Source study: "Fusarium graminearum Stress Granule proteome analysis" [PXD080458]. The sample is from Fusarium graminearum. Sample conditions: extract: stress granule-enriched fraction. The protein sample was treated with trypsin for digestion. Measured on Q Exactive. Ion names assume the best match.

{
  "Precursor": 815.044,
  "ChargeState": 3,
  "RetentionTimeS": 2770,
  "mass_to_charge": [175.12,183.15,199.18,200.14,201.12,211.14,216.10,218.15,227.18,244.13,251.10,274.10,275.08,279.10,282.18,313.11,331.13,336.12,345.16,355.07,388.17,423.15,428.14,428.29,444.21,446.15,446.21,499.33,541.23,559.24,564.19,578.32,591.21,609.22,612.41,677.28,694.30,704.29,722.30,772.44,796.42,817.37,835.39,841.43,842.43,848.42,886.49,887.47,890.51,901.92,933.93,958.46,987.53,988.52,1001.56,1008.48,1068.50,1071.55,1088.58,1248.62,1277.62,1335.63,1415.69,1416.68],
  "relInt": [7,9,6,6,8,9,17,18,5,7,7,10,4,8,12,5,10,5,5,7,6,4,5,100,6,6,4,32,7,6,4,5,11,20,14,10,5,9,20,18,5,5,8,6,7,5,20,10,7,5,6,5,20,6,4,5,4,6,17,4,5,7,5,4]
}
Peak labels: 218.15 [y(2)] | 428.29 [y(4)] | 499.33 [y(5)] | 612.41 [y(6)] | 772.44 [y(7)] | 886.49 [y(8)] | 987.53 [y(9)] | 1088.58 [y(10)] | 1248.62 [y(11)] | 1335.63 [y(12)] | 279.10 [b(2)] | 336.12 [b(3)] | 423.15 [b(4)] | 609.22 [b(6)] | 722.30 [b(7)] | 835.39 [b(8)] | 200.14 [y(2)-H2O] | 201.12 [y(2)-NH3] | 1071.55 [y(10)-NH3] | 591.21 [b(6)-H2O] | 704.29 [b(7)-H2O] | 817.37 [b(8)-H2O] | 251.10 [a(2)] | 694.30 [a(7)] | 183.15 [PL-CO internal] | 199.18 [II-CO internal] | 211.14 [PL internal] | 216.10 [TN internal] | 227.18 [II internal] | 274.10 [SAD internal] | 275.08 [NC(cam) internal] | 282.18 [LAP internal] | 331.13 [DGSA internal] | 345.16 [C(cam)LA internal] | 388.17 [NC(cam)L internal]
Leading candidate: YDGSADIISN(deam)ASC(cam)TTNC(cam)LAPLAK, more likely than not, 70%; alternatively YDGSADIISNASC(cam)TTNC(cam)LAPLAK as its M+1 isotope, less likely, 20%
Deamidation and a 13C precursor both add about 1 Da.
Protein: Glyceraldehyde-3-phosphate dehydrogenase (FUG_LOCUS356247, A0A2H3FL45)
Neutral mass: 2442.110 Da